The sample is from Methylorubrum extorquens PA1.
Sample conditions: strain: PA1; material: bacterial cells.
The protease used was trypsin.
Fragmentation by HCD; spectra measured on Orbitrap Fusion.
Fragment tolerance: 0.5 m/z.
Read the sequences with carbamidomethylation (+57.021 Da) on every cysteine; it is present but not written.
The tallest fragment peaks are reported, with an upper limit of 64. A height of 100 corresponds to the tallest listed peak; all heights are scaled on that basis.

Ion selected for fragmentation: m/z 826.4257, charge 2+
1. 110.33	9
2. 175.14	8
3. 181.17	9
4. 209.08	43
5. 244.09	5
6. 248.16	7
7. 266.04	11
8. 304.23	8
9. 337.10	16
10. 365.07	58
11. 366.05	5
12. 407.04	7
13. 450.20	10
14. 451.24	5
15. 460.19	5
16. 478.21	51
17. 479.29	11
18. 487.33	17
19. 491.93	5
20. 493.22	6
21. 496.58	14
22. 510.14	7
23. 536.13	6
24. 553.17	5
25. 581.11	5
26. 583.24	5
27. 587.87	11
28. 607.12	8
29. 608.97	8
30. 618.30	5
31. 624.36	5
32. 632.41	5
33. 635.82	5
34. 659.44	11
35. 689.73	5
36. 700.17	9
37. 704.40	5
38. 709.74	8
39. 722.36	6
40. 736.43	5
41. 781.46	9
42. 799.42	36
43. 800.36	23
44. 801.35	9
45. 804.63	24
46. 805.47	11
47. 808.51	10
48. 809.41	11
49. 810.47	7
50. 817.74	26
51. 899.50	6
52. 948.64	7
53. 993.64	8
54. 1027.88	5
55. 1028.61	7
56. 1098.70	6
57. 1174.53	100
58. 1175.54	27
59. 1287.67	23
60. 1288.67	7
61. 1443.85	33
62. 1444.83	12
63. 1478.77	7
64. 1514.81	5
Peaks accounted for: 1174.53 is y11, 365.07 is b4, 478.21 is b5, 209.08 is b2, 1443.85 is y14, 1175.54 is y11 isotope, 1287.67 is y12, 487.33 is y4, 337.10 is a4, 1444.83 is y14 isotope, 659.44 is y6, 479.29 is b5 isotope, 587.87 is y11²⁺, 266.04 is b3, 450.20 is a5, 181.17 is a2, 175.14 is y1, 1288.67 is y12 isotope, 248.16 is b3-H2O, 722.36 is y14²⁺, 583.24 is b12²⁺, 1514.81 is y15, 366.05 is b4 isotope, 460.19 is b5-H2O, 704.40 is b7
Proposed peptides:
1. HAGVLPESSDGDALKR 0.99
Mods: none; Precursor error: +2.6 ppm; Intensity explained: 58%; Cleavages seen: 9 of 15; Source protein: Uroporphyrinogen decarboxylase (hemE, A0AAX3WLZ1); Protein positions: 228-243; Taxon: Methylorubrum extorquens; Neutral mass: 1650.837 Da; Residues the ladder does not order: P6-E7, S8-D10, G11-D12, A13-K15